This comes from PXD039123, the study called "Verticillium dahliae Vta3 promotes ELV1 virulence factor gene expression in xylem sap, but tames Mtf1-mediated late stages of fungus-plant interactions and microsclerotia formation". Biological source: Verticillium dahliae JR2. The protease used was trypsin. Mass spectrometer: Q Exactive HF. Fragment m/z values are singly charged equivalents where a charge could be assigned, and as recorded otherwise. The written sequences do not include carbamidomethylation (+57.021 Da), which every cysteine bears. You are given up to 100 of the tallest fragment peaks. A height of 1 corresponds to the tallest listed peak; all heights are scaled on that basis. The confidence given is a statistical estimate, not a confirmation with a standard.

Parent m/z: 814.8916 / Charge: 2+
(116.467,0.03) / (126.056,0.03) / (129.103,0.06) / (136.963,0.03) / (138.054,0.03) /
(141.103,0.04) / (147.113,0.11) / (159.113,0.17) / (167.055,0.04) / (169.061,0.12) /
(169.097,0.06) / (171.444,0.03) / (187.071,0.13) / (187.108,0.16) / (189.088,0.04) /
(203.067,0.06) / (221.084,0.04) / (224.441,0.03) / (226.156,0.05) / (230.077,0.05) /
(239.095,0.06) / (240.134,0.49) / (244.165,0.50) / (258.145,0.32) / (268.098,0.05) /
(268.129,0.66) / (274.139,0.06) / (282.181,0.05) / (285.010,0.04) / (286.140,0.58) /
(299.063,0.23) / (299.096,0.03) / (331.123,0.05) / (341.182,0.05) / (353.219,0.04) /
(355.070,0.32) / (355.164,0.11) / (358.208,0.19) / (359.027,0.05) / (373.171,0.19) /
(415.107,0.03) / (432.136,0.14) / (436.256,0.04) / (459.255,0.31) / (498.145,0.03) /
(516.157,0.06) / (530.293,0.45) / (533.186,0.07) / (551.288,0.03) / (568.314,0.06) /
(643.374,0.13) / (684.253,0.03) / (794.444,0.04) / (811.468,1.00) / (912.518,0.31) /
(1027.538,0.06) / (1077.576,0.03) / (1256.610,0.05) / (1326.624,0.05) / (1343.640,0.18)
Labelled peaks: y1 +K at 147.113 | y2 +P at 244.165 | y3 +N at 358.208 | y4 +T at 459.255 | y5 +A at 530.293 | y6 +L at 643.374 | y8 +PA at 811.468 | y9 +T at 912.518 | y10 +D at 1027.538 | y12 +DN at 1256.610 | y13 +S at 1343.640 | b2 +[+42.0106]-GS at 187.071 | b3 +V at 286.140 | b4 +S at 373.171 | y1-H2O at 129.103 | y2-H2O at 226.156 | y3-NH3 at 341.182 | y8-NH3 at 794.444 | y13-NH3 at 1326.624 | b2-H2O at 169.061 | b3-H2O at 268.129 | b4-H2O at 355.164 | a3 at 258.145 | internal-PA-CO at 141.103 | internal-SV-CO at 159.113 | internal-PA at 169.097 | internal-SV at 187.108 | internal-SD at 203.067 | internal-DN at 230.077 | internal-SVS at 274.139 | internal-PAL at 282.181 | internal-NDT at 331.123 | internal-PALA at 353.219 | internal-SDND at 432.136
Leading candidate: [+42.0106]-GSVSDNDTPALATNPK
How sure: 99%
Modified residues: acetylation on the N-terminus; Precursor error: -0.2 ppm; Share of listed intensity explained: 77%; Cleavages seen: 12 of 15; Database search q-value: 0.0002; Neutral mass: 1627.769 Da; Order taken from the database: G1-S2, D5-N6, P9-A10